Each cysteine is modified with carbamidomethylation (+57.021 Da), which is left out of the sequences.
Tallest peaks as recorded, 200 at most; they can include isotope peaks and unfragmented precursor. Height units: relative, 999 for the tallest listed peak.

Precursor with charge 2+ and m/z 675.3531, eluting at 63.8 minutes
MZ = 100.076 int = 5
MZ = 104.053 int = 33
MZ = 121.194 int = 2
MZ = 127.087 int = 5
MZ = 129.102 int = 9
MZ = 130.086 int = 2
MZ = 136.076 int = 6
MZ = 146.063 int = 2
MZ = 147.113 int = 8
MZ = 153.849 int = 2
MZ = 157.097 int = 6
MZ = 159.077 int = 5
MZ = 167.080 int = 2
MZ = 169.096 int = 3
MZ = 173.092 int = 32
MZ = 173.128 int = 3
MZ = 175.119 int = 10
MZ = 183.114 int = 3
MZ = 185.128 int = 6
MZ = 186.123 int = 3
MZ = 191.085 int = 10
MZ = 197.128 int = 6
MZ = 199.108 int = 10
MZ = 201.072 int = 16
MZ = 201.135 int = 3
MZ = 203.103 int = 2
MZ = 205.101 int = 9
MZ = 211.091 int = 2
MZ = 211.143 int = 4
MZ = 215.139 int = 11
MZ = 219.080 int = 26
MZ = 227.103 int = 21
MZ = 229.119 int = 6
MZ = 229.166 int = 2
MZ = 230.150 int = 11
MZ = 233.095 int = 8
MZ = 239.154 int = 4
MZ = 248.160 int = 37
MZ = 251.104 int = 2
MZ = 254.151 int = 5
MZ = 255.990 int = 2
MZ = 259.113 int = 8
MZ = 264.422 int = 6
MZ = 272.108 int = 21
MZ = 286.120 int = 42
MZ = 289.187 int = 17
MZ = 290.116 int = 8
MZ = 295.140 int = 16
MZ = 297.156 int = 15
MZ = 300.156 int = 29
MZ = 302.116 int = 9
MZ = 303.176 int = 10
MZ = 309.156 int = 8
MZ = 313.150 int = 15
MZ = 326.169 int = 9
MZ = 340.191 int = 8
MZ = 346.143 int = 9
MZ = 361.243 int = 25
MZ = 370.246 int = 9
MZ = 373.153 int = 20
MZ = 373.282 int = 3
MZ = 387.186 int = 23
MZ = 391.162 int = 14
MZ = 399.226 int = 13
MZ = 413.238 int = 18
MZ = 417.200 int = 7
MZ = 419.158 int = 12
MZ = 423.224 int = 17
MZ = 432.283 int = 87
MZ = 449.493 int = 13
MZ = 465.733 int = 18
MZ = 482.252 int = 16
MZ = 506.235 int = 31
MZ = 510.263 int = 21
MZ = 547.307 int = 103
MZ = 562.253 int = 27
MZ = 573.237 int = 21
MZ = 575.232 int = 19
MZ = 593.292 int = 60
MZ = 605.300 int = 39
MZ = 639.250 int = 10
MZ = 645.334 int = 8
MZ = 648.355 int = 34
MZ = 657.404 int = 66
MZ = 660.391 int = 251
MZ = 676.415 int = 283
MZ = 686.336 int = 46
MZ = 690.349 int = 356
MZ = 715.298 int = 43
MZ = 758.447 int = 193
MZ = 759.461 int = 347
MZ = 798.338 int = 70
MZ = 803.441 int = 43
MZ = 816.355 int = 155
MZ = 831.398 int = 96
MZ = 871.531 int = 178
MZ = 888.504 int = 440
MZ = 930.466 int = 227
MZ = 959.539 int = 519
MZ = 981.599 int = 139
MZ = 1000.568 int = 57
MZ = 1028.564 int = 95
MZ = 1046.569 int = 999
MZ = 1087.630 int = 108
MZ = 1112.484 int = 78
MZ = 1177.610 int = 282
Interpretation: ATMSAEVLDALTK
Probability: 99%
Molecular formula: C57H100N14O21S
Mass error: +0.6 ppm
Explained intensity: 57%
Cleavages seen: 11 of 12
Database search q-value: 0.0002
Order taken from the database: A1-T2
Assigned peaks: 104.053 (M immonium), 129.102 (y1-H2O+), 130.086 (y1-NH3+), 147.113 (y1+), 159.077 (int. SA), 173.092 (b2+), 185.128 (int. AL), 191.085 (int. MS-CO), 197.128 (int. LT-H2O), 205.101 (int. TM-CO), 215.139 (int. LT), 219.080 (int. MS), 229.119 (int. EV), 230.150 (y2-H2O+), 233.095 (int. TM), 248.160 (y2+), 272.108 (int. MSA-H2O), 286.120 (b3-H2O+), 290.116 (int. MSA), 300.156 (int. AEV), 361.243 (y3+), 373.153 (b4-H2O+), 387.186 (int. SAEV), 391.162 (b4+), 413.238 (int. AEVL), 419.158 (int. MSAE), 432.283 (y4+), 547.307 (y5+), 573.237 (b6-H2O+), 660.391 (y6+), 759.461 (y7+), 888.504 (y8+), 959.539 (y9+), 1028.564 (y10-H2O+), 1046.569 (y10+), 1177.610 (y11+)

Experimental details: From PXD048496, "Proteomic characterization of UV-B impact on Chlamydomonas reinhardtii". Organism(s): Chlamydomonas reinhardtii. Sample details: material: cells, membrane-enriched pellet; treatment: UV-B; time: 16 h; medium: High Salt Medium. Proteins were proteolysed with trypsin. The experiment used Q Exactive HF as its mass spectrometer.